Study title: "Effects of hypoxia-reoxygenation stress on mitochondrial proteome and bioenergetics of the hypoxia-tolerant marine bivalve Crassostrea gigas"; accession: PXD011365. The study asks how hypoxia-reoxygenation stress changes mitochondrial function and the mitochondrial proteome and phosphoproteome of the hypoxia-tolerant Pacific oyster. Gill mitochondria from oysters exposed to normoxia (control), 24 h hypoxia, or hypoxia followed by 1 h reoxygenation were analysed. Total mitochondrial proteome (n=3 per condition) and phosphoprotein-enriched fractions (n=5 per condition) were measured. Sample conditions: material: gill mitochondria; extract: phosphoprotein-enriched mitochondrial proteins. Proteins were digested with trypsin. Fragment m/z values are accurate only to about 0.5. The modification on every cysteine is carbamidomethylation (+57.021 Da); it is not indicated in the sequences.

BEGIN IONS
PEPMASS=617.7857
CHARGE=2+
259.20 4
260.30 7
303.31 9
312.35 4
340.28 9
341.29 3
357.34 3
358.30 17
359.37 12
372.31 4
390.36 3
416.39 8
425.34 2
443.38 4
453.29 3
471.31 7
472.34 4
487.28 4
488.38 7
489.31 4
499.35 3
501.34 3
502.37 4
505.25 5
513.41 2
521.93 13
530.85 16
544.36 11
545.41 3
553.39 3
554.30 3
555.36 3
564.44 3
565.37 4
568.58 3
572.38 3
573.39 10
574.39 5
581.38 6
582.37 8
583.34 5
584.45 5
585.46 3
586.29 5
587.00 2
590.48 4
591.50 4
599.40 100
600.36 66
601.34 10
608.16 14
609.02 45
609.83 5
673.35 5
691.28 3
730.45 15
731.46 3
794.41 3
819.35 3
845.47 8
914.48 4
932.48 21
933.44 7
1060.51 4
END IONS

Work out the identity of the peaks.
303.31: y2 or b3, 372.31: b4-18, 390.36: b4, 416.39: y3, 487.28: b5-18, 505.25: b5, 521.93: y9-18^2, 530.85: y9^2, 544.36: y4, 545.41: y4 isotope, 609.02: precursor-18^2, 691.28: b7, 730.45: y6, 731.46: y6 isotope, 819.35: b8, 845.47: y7, 932.48: y8 or b9

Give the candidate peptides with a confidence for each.
SSQSDGEQIQR
How sure: near certain, 99%